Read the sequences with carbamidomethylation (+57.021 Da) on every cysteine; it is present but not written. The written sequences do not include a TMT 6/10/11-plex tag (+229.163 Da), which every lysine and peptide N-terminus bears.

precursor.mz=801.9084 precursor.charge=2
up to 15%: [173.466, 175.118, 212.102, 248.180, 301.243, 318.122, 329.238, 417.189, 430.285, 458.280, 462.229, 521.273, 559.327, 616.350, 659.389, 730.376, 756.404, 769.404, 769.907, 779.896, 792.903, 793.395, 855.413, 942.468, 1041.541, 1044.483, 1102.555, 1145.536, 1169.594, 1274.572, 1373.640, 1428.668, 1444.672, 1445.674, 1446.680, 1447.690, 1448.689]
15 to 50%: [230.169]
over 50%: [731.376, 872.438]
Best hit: VETGDPNVQVCR (0.99)
Calculated mass: 1601.8034 Da
Error: -0.7 ppm
Cleavages seen: 9 of 11
Source protein: Isocitrate lyase (CTHT_0010800, G0S0P9)
Protein positions: 422-433
Specificity: one end was not made by the enzyme
Residues whose order the peaks leave open: P6-N7, V10-C11
Assignments: 872.438 -> y7 | 731.376 -> b5 | 230.169 -> whole tag | 329.238 -> b1 | 1274.572 -> y11 | 458.280 -> b2 | 942.468 -> b7 | 1145.536 -> y10 | 175.118 -> y1 | 301.243 -> a1 | 1041.541 -> b8 | 1169.594 -> b9 | 793.395 -> parent-17^2 | 318.122 -> y2-17 | 792.903 -> parent-18^2 | 559.327 -> b3 | 855.413 -> y7-17 | 1044.483 -> y9 | 616.350 -> b4 | 430.285 -> a2 | 417.189 -> y3-17 | 212.102 -> int PN

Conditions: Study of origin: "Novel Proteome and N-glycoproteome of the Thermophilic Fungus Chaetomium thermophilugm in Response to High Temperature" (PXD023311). Biological source: Thermochaetoides thermophila. The sample: strain: CGMCC 3.17990; material: mycelium; medium: CCM medium; time: 3 days growth; temperature: 30, 50 and 55 °C mixed in one TMT set; fraction: 7. Protease used: trypsin. Instrument used: Q Exactive Plus. Fragmentation used: HCD.